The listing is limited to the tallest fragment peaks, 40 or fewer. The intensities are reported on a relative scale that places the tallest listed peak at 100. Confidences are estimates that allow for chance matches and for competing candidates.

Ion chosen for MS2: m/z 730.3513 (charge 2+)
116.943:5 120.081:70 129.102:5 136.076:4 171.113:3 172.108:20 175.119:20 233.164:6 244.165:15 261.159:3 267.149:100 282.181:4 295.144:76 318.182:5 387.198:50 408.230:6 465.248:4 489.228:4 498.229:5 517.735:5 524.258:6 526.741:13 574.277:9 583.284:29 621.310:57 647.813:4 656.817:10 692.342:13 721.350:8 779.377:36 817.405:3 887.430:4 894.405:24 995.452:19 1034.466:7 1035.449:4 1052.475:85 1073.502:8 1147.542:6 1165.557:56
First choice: FFLGTDSAPHPDR [99%]
Chemical formula: C66H94N18O20
Monoisotopic mass: 1458.6892 Da
Precursor error: -0.8 ppm
Backbone bonds with an ion: 11 of 12
From protein: Dihydroorotase (pyrC, A1BAI7)
Position in protein: 241-253
Neutral mass: 1458.688 Da
What each peak is:
116.943 5 n/a
120.081 70 imm F
129.102 5 n/a
136.076 4 n/a
171.113 3 internal LG
172.108 20 n/a
175.119 20 y1
233.164 6 internal FL-CO
244.165 15 n/a
261.159 3 internal FL
267.149 100 a2
282.181 4 n/a
295.144 76 b2
318.182 5 internal FLG
387.198 50 y3
408.230 6 b3
465.248 4 b4
489.228 4 y9-H2O(2+)
498.229 5 y9(2+)
517.735 5 y10-H2O(2+)
524.258 6 y4
526.741 13 y10(2+)
574.277 9 y11-H2O(2+)
583.284 29 y11(2+)
621.310 57 y5
647.813 4 y12-H2O(2+)
656.817 10 y12(2+)
692.342 13 y6
721.350 8 parent-H2O(2+)
779.377 36 y7
817.405 3 n/a
887.430 4 n/a
894.405 24 y8
995.452 19 y9
1034.466 7 y10-H2O
1035.449 4 y10-NH3
1052.475 85 y10
1073.502 8 b10
1147.542 6 y11-H2O
1165.557 56 y11

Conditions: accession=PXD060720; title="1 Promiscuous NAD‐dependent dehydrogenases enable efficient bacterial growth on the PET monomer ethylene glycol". The material is from Paracoccus denitrificans SD1. The sample: material: cells. The protein sample was treated with trypsin for digestion. Fragment spectra were generated by HCD and measured on Orbitrap Exploris 480.